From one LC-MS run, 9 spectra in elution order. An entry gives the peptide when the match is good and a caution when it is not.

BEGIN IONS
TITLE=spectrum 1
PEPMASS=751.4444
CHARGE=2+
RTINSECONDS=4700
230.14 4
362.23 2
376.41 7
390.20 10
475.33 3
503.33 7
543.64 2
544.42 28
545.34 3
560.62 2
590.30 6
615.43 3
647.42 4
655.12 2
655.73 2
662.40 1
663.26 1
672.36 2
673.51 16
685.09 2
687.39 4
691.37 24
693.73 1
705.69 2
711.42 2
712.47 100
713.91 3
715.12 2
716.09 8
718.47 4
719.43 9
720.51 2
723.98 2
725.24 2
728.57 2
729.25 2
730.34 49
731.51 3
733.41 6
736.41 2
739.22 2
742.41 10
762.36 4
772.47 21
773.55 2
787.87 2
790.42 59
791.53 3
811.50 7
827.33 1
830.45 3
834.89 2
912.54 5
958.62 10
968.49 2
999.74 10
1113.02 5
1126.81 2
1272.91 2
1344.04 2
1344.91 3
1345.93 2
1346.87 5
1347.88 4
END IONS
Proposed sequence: [TMT6plex]-C[Carbamidomethyl]ISTVPAPAK[TMT6plex], probability 0.99
Fragment matches: y5 at 712.47 | b5 at 790.42 | y3 at 544.42 | b4 at 691.37 | b5-H2O at 772.47 | b4-H2O at 673.51 | precursor-H2O^2+ at 742.41 | b1 at 390.20 | y8 at 999.74 | b7 at 958.62 | y1 at 376.41 | b2 at 503.33 | y6 at 811.50 | b3 at 590.30 | y7 at 912.54 | y4 at 615.43 | a2 at 475.33 | b5 isotope at 791.53 | y3 isotope at 545.34 | a1 at 362.23 | b5-H2O isotope at 773.55

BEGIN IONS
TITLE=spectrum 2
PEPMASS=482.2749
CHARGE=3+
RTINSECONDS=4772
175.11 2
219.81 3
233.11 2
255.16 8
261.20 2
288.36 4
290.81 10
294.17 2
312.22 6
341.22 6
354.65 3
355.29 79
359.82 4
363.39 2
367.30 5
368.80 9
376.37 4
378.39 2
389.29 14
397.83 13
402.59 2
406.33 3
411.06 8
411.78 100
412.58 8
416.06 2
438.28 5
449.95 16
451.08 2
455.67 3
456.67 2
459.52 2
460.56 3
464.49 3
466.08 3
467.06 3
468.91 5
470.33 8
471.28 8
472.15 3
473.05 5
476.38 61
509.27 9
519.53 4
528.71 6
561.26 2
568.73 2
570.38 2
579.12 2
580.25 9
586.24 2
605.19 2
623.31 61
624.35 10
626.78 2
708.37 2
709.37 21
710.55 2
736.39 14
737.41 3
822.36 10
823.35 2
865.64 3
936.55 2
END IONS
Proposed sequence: [TMT6plex]-HAAAELFSTIR, probability 0.99
Fragment matches: b6^2+ at 411.78 | b5^2+ at 355.29 | y5 at 623.31 | b5 at 709.37 | y3 at 389.29 | y6 at 736.39 | y5 isotope at 624.35 | b4^2+ at 290.81 | b6 at 822.36 | b3 at 509.27 | b4 at 580.25 | y6^2+ at 368.80 | b3^2+ at 255.16 | y5^2+ at 312.22 | b2 at 438.28 | b1 at 367.30 | y8^2+ at 468.91 | y6 isotope at 737.41 | b5 isotope at 710.55 | y1 at 175.11 | y8 at 936.55 | b6 isotope at 823.35

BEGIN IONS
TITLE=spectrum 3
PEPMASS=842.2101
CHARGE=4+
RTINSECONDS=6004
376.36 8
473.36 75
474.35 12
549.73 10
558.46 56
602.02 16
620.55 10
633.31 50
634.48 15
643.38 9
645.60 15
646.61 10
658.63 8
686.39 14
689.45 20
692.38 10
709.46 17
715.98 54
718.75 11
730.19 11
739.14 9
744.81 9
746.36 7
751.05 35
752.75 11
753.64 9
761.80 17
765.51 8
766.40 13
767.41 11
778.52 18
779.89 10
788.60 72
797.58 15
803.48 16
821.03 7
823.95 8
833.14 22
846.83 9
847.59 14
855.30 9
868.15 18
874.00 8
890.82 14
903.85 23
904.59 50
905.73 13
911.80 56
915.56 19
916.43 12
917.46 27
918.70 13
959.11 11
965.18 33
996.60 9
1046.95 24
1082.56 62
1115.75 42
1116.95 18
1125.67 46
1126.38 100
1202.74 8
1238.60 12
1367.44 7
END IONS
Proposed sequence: [TMT6plex]-VSMATPVPARPVASVNPSTASPQSGLC[Carbamidomethyl]PK[TMT6plex] selected as M+1, probability 0.80; alternatively [TMT6plex]-VSMATPVPARPVASVN[Deamidated]PSTASPQSGLC[Carbamidomethyl]PK[TMT6plex], probability 0.20
A deamidated peptide is hard to tell from a heavier isotope of the unmodified one.
Fragment matches for the leading candidate: y2 at 473.36 | b20^2+ at 1082.56 | y8^2+ at 558.46 | y3 at 633.31 | b21^2+ at 1125.67 | y8 at 1115.75 | b19^2+ at 1046.95 | b7 at 915.56 | y9^2+ at 602.02 | y5 at 803.48 | b14^2+ at 797.58 | y3 isotope at 634.48 | y2 isotope at 474.35 | b23^2+ at 1238.60 | b7 isotope at 916.43 | b12^2+ at 718.75 | b10^2+ at 620.55 | y9 at 1202.74 | y1 at 376.36 | y4 at 746.36

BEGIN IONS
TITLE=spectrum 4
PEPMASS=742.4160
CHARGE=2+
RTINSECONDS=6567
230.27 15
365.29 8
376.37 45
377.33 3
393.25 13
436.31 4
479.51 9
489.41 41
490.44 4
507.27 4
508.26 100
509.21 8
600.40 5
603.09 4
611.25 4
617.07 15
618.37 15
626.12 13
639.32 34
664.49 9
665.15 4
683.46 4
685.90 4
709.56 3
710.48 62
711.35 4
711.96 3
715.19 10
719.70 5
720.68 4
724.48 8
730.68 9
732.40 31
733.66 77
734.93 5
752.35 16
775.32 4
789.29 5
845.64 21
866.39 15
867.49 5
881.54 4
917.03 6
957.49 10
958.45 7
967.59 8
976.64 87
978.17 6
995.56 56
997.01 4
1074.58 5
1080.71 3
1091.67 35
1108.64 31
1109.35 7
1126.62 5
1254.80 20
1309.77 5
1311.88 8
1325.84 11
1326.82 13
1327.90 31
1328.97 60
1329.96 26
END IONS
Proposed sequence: [TMT6plex]-YDMLNQ[Deamidated]IK[TMT6plex], probability 0.95; alternatively [TMT6plex]-YDMLN[Deamidated]QIK[TMT6plex], probability 0.05
Too few site-determining ions to place the modification firmly.
Fragment matches for the leading candidate: b2 at 508.26 | y6 at 976.64 | precursor-H2O^2+ at 733.66 | b6 at 995.56 | y1 at 376.37 | y2 at 489.41 | y7 at 1091.67 | b3 at 639.32 | y4 at 732.40 | b7 at 1108.64 | y5 at 845.64 | b4 at 752.35 | y3 at 618.37 | b5 at 866.39 | b1 at 393.25 | a6 at 967.59 | a4 at 724.48 | b2 isotope at 509.21 | a1 at 365.29 | b5 isotope at 867.49 | y3-H2O at 600.40 | y7-NH3 at 1074.58 | a3 at 611.25 | y1 isotope at 377.33

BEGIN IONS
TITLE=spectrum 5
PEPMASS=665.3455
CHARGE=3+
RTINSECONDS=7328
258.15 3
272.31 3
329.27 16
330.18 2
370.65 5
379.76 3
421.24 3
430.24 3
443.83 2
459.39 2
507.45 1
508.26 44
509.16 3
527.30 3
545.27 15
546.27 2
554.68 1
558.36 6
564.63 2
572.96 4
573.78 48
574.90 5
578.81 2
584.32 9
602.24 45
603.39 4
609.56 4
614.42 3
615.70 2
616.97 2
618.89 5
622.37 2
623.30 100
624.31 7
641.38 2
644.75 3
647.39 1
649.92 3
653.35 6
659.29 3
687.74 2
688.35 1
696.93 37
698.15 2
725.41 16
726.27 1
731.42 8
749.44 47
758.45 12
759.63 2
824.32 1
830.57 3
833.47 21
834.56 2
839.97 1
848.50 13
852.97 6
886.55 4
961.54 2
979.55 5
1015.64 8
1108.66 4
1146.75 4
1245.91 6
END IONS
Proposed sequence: [TMT6plex]-GTAVTVQEMVFGN[Deamidated]TGPR, probability 0.98
Fragment matches: b10^2+ at 623.30 | b9^2+ at 573.78 | y7 at 749.44 | y6 at 602.24 | b8^2+ at 508.26 | b11^2+ at 696.93 | b14^2+ at 833.47 | y3 at 329.27 | b12^2+ at 725.41 | y5 at 545.27 | y8 at 848.50 | b6 at 758.45 | y6-H2O at 584.32 | y7-H2O at 731.42 | b8 at 1015.64 | b4 at 558.36 | b15-H2O^2+ at 852.97 | y11^2+ at 618.89 | y9 at 979.55 | b7 at 886.55 | y6 isotope at 603.39 | b9 at 1146.75 | y10 at 1108.66 | b10-H2O^2+ at 614.42 | y5-H2O at 527.30 | y8-H2O at 830.57 | y4 at 430.24 | y2 at 272.31 | b5-H2O at 641.38 | y5 isotope at 546.27 | b6 isotope at 759.63 | b3 at 459.39

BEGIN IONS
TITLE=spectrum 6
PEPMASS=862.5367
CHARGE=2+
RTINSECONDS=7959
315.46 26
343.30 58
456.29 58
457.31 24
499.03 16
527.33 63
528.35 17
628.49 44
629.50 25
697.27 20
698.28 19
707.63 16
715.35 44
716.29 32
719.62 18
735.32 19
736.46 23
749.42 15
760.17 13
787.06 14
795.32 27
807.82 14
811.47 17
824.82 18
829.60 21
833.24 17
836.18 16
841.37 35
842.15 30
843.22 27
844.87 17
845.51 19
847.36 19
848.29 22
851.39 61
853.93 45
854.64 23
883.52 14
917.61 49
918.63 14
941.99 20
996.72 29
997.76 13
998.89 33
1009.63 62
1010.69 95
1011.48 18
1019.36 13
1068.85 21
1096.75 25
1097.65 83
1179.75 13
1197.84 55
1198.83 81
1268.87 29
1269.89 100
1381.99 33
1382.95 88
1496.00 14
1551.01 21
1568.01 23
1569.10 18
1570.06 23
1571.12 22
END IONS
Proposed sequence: [TMT6plex]-LLATSPALAQQLLR, probability 0.99
Fragment matches: b3 at 527.33 | y9 at 1009.63 | b1 at 343.30 | b2 at 456.29 | y11 at 1197.84 | precursor-H2O^2+ at 853.93 | b4 at 628.49 | b5 at 715.35 | y7 at 841.37 | y13 at 1381.99 | y12 at 1268.87 | b8 at 996.72 | a1 at 315.46 | y10 at 1096.75 | b2 isotope at 457.31 | b3 isotope at 528.35 | b7 at 883.52 | y11-H2O at 1179.75 | b8 isotope at 997.76

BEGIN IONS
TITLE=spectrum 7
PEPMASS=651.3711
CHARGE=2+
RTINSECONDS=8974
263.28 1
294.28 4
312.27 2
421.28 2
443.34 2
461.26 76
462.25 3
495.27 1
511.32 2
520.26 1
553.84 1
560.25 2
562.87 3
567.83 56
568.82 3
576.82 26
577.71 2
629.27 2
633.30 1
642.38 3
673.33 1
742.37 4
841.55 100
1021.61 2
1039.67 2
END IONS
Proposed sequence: [TMT6plex]-GGDGILVPTIM, probability 0.90
Fragment matches: b7 at 841.55 | y4 at 461.26 | b10^2+ at 576.82 | b6 at 742.37 | y4 isotope at 462.25 | precursor-H2O^2+ at 642.38 | y5 at 560.25 | b9 at 1039.67 | b9-H2O at 1021.61

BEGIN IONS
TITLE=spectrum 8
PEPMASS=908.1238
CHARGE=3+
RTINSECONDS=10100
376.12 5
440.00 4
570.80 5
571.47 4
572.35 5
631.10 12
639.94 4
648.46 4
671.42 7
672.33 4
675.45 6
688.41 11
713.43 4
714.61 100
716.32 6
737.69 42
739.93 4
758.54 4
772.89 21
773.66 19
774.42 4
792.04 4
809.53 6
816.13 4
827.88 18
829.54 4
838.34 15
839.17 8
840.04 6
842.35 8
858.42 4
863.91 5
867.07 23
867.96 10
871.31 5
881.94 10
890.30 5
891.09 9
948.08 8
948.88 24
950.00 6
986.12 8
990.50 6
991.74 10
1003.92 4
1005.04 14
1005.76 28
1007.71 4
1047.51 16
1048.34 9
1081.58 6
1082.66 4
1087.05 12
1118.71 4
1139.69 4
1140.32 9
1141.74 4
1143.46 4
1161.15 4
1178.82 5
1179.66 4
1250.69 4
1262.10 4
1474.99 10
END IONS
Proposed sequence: [TMT6plex]-WGVVSC[Carbamidomethyl]LDDLVAMGYIPQQEGR, probability 0.90
Fragment matches: y6 at 714.61 | b11^2+ at 737.69 | b15^2+ at 948.88 | b14^2+ at 867.07 | b12^2+ at 772.89 | y7 at 827.88 | y9 at 1047.51 | b16^2+ at 1005.04 | y9 isotope at 1048.34 | y7-H2O at 809.53 | y10 at 1178.82 | b5 at 758.54 | y10 isotope at 1179.66

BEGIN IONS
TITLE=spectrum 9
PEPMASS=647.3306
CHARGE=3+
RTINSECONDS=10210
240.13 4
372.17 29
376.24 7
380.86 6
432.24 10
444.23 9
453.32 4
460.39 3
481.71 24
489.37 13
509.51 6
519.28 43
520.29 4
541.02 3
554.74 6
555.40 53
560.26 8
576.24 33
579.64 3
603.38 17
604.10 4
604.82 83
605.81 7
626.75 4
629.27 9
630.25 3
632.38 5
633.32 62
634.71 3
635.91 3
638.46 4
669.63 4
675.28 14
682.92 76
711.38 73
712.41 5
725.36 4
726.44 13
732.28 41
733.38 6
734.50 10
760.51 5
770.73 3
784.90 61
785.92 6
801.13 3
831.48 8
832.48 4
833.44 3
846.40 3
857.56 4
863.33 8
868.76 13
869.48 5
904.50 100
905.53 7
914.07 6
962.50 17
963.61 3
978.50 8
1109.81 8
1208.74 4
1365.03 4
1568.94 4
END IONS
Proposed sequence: [TMT6plex]-DQGFDAVFVGVGFPAAN, probability 0.99
Fragment matches: b16^2+ at 904.50 | b9^2+ at 604.82 | b11^2+ at 682.92 | b12^2+ at 711.38 | b10^2+ at 633.32 | b13^2+ at 784.90 | b8^2+ at 555.40 | y5 at 519.28 | y8 at 732.28 | y6 at 576.24 | y4 at 372.17 | b7^2+ at 481.71 | b7 at 962.50 | y7 at 675.28 | b15^2+ at 868.76 | b6^2+ at 432.24 | y15^2+ at 734.50 | y10 at 978.50 | b6 at 863.33 | y9 at 831.48 | y8 isotope at 733.38 | y15-H2O^2+ at 725.36 | y9 isotope at 832.48 | b9 at 1208.74 | y5 isotope at 520.29 | b6-NH3 at 846.40 | b7 isotope at 963.61

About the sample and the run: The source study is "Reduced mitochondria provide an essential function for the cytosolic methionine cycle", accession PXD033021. The specimen is from Paratrimastix pyriformis. The sample: material: cells; tmt channels: differential centrifugation subcellular fractions (LOPIT). Proteins were proteolysed with trypsin. Recorded with CID fragmentation (instrument: Orbitrap Fusion). Fragments were measured at unit resolution, so match them within 0.5 m/z.